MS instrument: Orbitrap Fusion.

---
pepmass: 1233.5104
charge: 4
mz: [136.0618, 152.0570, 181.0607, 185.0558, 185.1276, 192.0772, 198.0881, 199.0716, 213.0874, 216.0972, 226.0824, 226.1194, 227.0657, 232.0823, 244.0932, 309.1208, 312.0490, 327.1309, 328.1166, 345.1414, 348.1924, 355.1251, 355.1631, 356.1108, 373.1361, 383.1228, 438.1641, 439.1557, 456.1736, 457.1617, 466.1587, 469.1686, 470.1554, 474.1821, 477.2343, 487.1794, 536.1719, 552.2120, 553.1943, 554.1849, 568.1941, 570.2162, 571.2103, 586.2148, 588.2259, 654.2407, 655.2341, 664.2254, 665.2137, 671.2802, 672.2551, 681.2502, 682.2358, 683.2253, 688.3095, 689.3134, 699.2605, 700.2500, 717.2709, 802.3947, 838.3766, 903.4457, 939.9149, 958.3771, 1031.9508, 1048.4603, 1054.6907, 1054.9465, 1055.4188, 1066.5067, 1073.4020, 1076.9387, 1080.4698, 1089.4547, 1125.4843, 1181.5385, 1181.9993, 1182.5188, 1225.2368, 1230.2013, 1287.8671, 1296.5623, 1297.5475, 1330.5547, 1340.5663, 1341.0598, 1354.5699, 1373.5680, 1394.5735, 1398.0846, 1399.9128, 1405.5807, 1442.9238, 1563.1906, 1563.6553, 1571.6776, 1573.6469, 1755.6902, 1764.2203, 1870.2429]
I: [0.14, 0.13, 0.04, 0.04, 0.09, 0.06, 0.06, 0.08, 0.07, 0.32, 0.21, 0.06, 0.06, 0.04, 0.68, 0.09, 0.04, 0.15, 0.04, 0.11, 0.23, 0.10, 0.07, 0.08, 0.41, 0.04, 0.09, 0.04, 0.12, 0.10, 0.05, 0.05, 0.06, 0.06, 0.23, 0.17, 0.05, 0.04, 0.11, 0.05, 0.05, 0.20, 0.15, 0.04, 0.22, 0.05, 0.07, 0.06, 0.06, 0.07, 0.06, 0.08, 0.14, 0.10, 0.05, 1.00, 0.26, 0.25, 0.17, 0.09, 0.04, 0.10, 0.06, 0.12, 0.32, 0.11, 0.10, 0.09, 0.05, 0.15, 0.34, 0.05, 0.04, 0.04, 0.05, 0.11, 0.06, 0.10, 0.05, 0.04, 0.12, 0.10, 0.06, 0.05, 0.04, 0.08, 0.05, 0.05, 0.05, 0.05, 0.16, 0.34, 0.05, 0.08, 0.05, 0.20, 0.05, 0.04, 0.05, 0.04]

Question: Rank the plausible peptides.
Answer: NEENTEPGAESSENADDPNK(+8)DTSENADGQSDENK(+8)DDYTIPDEYR(+10) (99%)

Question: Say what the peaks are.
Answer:
689.3134,y5
244.0932,b2
373.1361,b3
1405.5807,y38^3
1031.9508,y17^2
216.0972,a2
699.2605,b6-18
700.2500,b6-17
477.2343,y3
348.1924,y2
588.2259,b5
226.0824,b2-18
1571.6776,y27^2
570.2162,b5-18
487.1794,b4
717.2709,b6
571.2103,b5-18 M+1
327.1309,DPN internal
1066.5067,y8
345.1414,a3
1181.5385,y9
355.1251,b3-18
1182.5188,y20^2 M+1
1296.5623,y10
903.4457,y7
802.3947,y6
185.1276,y1
1341.0598,y23^2 M+1
356.1108,b3-17
355.1631,EPGA internal
213.0874,DP internal
1297.5475,y10 M+1
227.0657,b2-17
474.1821,EENT internal
1181.9993,y20^2
226.1194,PGA internal
470.1554,b4-17
469.1686,b4-18
1398.0846,y24^2
1330.5547,y35^3
688.3095,y17^3
838.3766,y13^2
328.1166,DDP internal
1089.4547,y18^2
1340.5663,y23^2
1080.4698,y18-18^2

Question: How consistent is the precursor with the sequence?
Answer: The error is +1.5 ppm relative to the theoretical m/z of 1233.5086.